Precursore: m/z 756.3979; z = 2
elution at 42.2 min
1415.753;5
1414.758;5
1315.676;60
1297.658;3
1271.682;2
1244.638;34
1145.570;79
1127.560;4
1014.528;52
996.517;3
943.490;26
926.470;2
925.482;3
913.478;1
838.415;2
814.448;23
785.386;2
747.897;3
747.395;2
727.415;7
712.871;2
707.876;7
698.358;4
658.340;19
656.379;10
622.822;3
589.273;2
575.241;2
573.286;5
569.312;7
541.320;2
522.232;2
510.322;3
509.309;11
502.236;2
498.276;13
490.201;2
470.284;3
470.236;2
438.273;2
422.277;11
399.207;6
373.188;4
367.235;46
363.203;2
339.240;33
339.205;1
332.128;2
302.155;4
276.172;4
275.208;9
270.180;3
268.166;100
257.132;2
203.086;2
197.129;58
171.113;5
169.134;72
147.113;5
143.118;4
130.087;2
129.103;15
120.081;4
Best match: PVAVMAESAFSFKK
Certainty: 99%
Alternative assignments: n/a
Mods: none | Precursor error: -2.7 ppm | Share of listed intensity explained: 95% | From protein: COP9 signalosome complex subunit 8 (COPS8, Q99627) | Precursor neutral mass: 1510.781 Da | Stretches of unproven order: none
Fragment matches:
1415.753;5 = none
1414.758;5 = none
1315.676;60 = y(12)
1297.658;3 = y(12)-H2O
1271.682;2 = none
1244.638;34 = y(11)
1145.570;79 = y(10)
1127.560;4 = y(10)-H2O
1014.528;52 = y(9)
996.517;3 = y(9)-H2O
943.490;26 = y(8)
926.470;2 = y(8)-NH3
925.482;3 = y(8)-H2O
913.478;1 = none
838.415;2 = b(9)-H2O
814.448;23 = y(7)
785.386;2 = b(8)
747.897;3 = parent-H2O++ isotope
747.395;2 = parent-H2O++
727.415;7 = y(6)
712.871;2 = none
707.876;7 = y(13)++
698.358;4 = b(7)
658.340;19 = y(12)++
656.379;10 = y(5)
622.822;3 = y(11)++
589.273;2 = none
575.241;2 = none
573.286;5 = y(10)++
569.312;7 = b(6)
541.320;2 = a(6)
522.232;2 = none
510.322;3 = none
509.309;11 = y(4)
502.236;2 = none
498.276;13 = b(5)
490.201;2 = none
470.284;3 = a(5)
470.236;2 = none
438.273;2 = none
422.277;11 = y(3)
399.207;6 = none
373.188;4 = none
367.235;46 = b(4)
363.203;2 = int SFK
339.240;33 = a(4)
339.205;1 = none
332.128;2 = int MAE
302.155;4 = int AVM
276.172;4 = int FK
275.208;9 = y(2)
270.180;3 = int VAV
268.166;100 = b(3)
257.132;2 = none
203.086;2 = int MA
197.129;58 = b(2)
171.113;5 = int VA
169.134;72 = a(2)
147.113;5 = y(1)
143.118;4 = int VA-CO
130.087;2 = y(1)-NH3
129.103;15 = y(1)-H2O
120.081;4 = immonium F

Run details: The sample derives from Homo sapiens. The protein sample was treated with trypsin for digestion. Dissociation method: HCD.